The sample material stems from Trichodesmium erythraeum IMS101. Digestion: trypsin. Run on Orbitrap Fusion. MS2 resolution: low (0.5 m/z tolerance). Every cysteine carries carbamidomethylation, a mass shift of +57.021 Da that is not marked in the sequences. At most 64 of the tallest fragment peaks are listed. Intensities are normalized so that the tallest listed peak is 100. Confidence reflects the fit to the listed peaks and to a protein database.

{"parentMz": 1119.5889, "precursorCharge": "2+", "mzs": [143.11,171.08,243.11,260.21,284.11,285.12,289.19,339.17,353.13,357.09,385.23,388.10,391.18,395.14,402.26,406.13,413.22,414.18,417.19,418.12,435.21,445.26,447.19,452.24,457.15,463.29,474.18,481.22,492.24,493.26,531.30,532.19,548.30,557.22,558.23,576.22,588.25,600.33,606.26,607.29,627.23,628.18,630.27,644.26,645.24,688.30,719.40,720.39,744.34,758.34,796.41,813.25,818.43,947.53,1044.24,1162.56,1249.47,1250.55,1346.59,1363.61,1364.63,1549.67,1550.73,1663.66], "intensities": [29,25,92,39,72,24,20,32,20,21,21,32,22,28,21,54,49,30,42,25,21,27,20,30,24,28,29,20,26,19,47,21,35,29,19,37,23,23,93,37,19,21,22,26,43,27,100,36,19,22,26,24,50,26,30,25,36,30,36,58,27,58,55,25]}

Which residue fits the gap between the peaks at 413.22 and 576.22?
The observed gap, 163.00, agrees with the residue mass of tyrosine (Y), 163.06.

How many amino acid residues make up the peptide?
20 amino acid residues.

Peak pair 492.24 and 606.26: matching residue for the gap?
Here the gap is 114.02, a match for asparagine (N) with its residue mass of 114.04.

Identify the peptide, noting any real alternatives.
GILEYLSVNSSQEVINTMLK
Chance of being right: 99%

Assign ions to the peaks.
260.21 is y2, 391.18 is y3, 492.24 is y4, 606.26 is y5, 719.40 is y6, 818.43 is y7, 947.53 is y8, 1162.56 is y10, 1249.47 is y11, 1363.61 is y12, 1549.67 is y14, 171.08 is b2, 284.11 is b3, 413.22 is b4, 576.22 is b5, 243.11 is y2-NH3, 474.18 is y4-H2O, 588.25 is y5-H2O, 1346.59 is y12-NH3, 395.14 is b4-H2O, 758.34 is b7-H2O, 143.11 is a2, 385.23 is a4, 607.29 is y5 isotope, 720.39 is y6 isotope, 1250.55 is y11 isotope, 1364.63 is y12 isotope, 1550.73 is y14 isotope